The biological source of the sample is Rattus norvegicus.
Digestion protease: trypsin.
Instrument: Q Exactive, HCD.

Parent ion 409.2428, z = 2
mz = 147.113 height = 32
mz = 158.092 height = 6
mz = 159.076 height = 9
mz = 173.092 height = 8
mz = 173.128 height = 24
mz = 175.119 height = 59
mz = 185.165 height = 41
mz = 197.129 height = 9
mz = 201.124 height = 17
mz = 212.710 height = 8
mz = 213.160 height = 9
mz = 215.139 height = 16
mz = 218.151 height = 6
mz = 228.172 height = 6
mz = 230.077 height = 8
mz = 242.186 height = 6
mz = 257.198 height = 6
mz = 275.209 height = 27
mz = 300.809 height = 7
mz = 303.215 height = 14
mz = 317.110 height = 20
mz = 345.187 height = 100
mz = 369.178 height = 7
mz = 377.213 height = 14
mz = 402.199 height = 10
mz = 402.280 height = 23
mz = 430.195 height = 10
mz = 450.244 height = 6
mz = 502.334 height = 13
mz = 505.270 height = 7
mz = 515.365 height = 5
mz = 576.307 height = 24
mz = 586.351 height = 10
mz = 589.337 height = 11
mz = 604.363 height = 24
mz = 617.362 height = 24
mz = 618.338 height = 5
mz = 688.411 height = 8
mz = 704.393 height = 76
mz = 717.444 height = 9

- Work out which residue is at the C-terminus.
  Lysine (K)

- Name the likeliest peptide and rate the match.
  LSDNLKK (prob. 0.99)

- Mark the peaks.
  147.113 is y1 | 173.128 is a2 | 201.124 is b2 | 257.198 is y2-H2O | 275.209 is y2 | 317.110 is internal-SDN | 402.199 is a4 | 430.195 is b4 | 502.334 is y4 | 617.362 is y5 | 704.393 is y6

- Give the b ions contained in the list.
  b2 and b4.

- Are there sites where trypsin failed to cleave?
  Yes, 1; the enzyme did not cut after K6.